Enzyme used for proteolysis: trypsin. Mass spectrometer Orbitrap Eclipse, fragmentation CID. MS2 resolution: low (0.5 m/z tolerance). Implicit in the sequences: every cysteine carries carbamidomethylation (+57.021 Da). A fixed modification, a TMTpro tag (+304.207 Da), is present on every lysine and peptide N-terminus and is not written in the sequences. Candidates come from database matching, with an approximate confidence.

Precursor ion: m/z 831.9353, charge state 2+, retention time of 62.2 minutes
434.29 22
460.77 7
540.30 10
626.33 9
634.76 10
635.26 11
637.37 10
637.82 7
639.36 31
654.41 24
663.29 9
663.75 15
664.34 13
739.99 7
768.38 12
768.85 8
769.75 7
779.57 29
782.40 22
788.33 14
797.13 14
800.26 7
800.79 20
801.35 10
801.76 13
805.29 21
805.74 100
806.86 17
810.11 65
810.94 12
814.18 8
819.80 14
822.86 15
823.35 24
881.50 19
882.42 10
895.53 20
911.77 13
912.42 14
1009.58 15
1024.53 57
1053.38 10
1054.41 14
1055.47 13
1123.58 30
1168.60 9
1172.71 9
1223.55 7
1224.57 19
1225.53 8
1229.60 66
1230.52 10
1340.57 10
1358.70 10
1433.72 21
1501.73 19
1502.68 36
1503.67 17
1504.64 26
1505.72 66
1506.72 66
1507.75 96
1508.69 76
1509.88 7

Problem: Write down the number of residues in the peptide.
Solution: It contains 11 residues.

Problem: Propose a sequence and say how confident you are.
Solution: EGYQIEVTTYR
Chance of being right: 99%

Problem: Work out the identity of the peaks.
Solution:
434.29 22 b1
460.77 7 none
540.30 10 y4
626.33 9 a3
634.76 10 none
635.26 11 none
637.37 10 none
637.82 7 none
639.36 31 y5
654.41 24 b3
663.29 9 none
663.75 15 none
664.34 13 none
739.99 7 none
768.38 12 y6
768.85 8 none
769.75 7 none
779.57 29 none
782.40 22 b4
788.33 14 none
797.13 14 none
800.26 7 none
800.79 20 none
801.35 10 none
801.76 13 none
805.29 21 none
805.74 100 none
806.86 17 none
810.11 65 none
810.94 12 none
814.18 8 none
819.80 14 none
822.86 15 precursor-18^2+
823.35 24 none
881.50 19 y7
882.42 10 y7 isotope
895.53 20 b5
911.77 13 none
912.42 14 none
1009.58 15 y8
1024.53 57 b6
1053.38 10 none
1054.41 14 none
1055.47 13 none
1123.58 30 b7
1168.60 9 none
1172.71 9 y9
1223.55 7 none
1224.57 19 b8
1225.53 8 b8 isotope
1229.60 66 y10
1230.52 10 y10 isotope
1340.57 10 none
1358.70 10 none
1433.72 21 none
1501.73 19 none
1502.68 36 none
1503.67 17 none
1504.64 26 none
1505.72 66 none
1506.72 66 none
1507.75 96 none
1508.69 76 none
1509.88 7 none

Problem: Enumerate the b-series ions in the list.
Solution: b1, b3, b4, b5, b6, b7 and b8.